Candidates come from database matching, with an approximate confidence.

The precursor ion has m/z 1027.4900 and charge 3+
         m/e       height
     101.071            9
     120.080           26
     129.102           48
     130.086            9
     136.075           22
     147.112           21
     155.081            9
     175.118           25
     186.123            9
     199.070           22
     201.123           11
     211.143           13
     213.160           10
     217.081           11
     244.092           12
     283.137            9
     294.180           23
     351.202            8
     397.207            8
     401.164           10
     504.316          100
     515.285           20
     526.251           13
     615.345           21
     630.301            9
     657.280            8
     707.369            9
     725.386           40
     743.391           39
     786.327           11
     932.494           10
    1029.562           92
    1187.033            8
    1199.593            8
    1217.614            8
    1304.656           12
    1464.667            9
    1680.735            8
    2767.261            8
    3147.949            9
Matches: {"ESIDGKLPSTDQQESC(cam)SSTPGLEEPLFK with an M+1 precursor": "very likely, 90%"}
Explained intensity: 80%
From protein: Golgin subfamily B member 1 (GOLGB1, Q14789)
Location: 1242-1269
Species: Homo sapiens
Observed mass: 3079.448 Da (M+1 peak)
Labelled peaks: 504.316 y(4), 1029.562 y(9), 129.102 y(1)-H2O, 725.386 b(7)-H2O, 743.391 b(7), 120.080 imm F, 294.180 y(2), 199.070 b(2)-H2O, 147.112 y(1), 615.345 y(5)-H2O, 515.285 y(9) 2+, 526.251 internal PGLEE, 211.143 internal LP, 1304.656 y(12), 244.092 internal DQ, 217.081 b(2), 201.123 internal SI, 401.164 internal PSTD, 932.494 y(8), 130.086 y(1)-NH3, 186.123 internal GK, 155.081 internal PG, 101.071 imm Q, 630.301 b(6), 397.207 internal PGLE, 657.280 internal PSTDQQ

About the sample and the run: The material is from Homo sapiens. Sample conditions: strain: HUVEC (primary human umbilical vein endothelial cells); material: endothelial cells; treatment: interleukin 1-beta; extract: nuclear protein fraction; method: label-free DDA, Q Exactive. Peptides were produced with trypsin as the protease. Fragmentation: HCD.